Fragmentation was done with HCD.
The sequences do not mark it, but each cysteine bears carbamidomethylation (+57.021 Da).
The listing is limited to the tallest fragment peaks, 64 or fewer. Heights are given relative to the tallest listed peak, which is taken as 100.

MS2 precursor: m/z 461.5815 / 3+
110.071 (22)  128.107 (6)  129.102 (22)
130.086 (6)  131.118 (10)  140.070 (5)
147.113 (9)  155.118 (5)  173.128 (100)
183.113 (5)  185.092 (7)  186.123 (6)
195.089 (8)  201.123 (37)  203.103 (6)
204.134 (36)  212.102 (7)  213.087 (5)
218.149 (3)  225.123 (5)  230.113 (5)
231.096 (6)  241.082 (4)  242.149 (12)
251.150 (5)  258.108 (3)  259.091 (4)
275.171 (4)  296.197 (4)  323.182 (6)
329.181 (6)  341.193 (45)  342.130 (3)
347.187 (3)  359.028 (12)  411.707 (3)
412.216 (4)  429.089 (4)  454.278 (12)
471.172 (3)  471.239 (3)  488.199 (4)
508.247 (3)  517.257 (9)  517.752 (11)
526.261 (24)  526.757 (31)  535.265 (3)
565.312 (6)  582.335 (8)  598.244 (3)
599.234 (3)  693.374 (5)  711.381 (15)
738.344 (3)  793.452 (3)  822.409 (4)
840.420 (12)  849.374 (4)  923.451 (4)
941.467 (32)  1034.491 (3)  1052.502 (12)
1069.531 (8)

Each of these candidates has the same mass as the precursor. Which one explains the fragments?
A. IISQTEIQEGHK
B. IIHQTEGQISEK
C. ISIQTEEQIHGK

C, namely ISIQTEEQIHGK.

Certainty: 99%
Explained peaks: 110.071 (immonium H); 129.102 (y1-H2O); 130.086 (y1-NH3); 147.113 (y1); 173.128 (a2); 183.113 (b2-H2O); 186.123 (y2-H2O); 195.089 (internal HG); 201.123 (b2); 203.103 (internal TE-CO); 204.134 (y2); 212.102 (internal QT-H2O); 213.087 (internal TE-H2O); 230.113 (internal QT); 231.096 (internal TE); 241.082 (internal EE-H2O); 242.149 (internal IQ); 251.150 (internal IH); 258.108 (internal EQ); 259.091 (internal EE); 296.197 (b3-H2O); 323.182 (y3-H2O); 329.181 (internal SIQ); 341.193 (y3); 347.187 (y6-H2O²⁺); 411.707 (y7-H2O²⁺); 454.278 (y4); 471.239 (y8²⁺); 488.199 (internal QTEE); 508.247 (internal EQIH); 526.261 (y9-H2O²⁺); 526.757 (y9-NH3²⁺); 535.265 (y9²⁺); 565.312 (y5-NH3); 582.335 (y5); 693.374 (y6-H2O); 711.381 (y6); 822.409 (y7-H2O); 840.420 (y7); 923.451 (y8-H2O); 941.467 (y8); 1052.502 (y9-NH3); 1069.531 (y9)